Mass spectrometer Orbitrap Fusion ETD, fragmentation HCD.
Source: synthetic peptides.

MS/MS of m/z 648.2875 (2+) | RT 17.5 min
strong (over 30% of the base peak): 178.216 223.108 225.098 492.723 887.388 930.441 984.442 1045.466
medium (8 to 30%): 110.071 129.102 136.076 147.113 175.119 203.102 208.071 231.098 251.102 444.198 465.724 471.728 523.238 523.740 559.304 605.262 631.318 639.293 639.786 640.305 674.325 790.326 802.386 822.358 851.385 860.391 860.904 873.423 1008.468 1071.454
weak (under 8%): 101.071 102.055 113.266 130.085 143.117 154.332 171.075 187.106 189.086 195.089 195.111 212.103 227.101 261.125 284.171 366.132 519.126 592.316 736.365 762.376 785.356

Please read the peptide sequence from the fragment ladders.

Precursor m/z 648.2875, charge 2+, neutral mass 1294.560 Da.

The y series is read from the C-terminus and starts from water plus a proton (19.018):
y1 147.113: +128.095 = K
y2 284.171: +137.058 = H
y4 559.304: +275.133 = a gap (could be F + Q, or K + M(+15.99), in either order)
y5 674.325: +115.021 = D
y6 802.386: +128.061 = Q
y7 873.423: +71.037 = A
y8 930.441: +57.018 = G
y9 1045.466: +115.025 = D
From the last y ion to the whole peptide (MH+): 250.10 = a gap (could be S + Y, in either order)

The b-ion series, read from the N-terminus, with a start of 1.007 (one proton):
b2 251.102: +250.095 = a gap (could be S + Y, in either order)
b3 366.132: +115.030 = D

So far the sequence reads <gap 250.095>DGAQD<gap 275.133>HK, with masses in place of the unread parts.

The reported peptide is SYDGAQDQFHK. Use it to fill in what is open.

SY weighs 250.095, for the gap of 250.095.
QF weighs 275.127, for the gap of 275.133.
Peptide mass: 1294.558 Da (calculated).

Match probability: 99%
Peak annotations:
- 147.113: y1
- 284.171: y2
- 559.304: y4
- 674.325: y5
- 802.386: y6
- 873.423: y7
- 930.441: y8
- 465.724: y8^2
- 1045.466: y9
- 523.238: y9^2
- 251.102: b2
- 366.132: b3
- 129.102: y1-18
- 130.085: y1-17
- 785.356: y6-17
- 223.108: a2
- 101.071: immonium Q
- 110.071: immonium H
- 136.076: immonium Y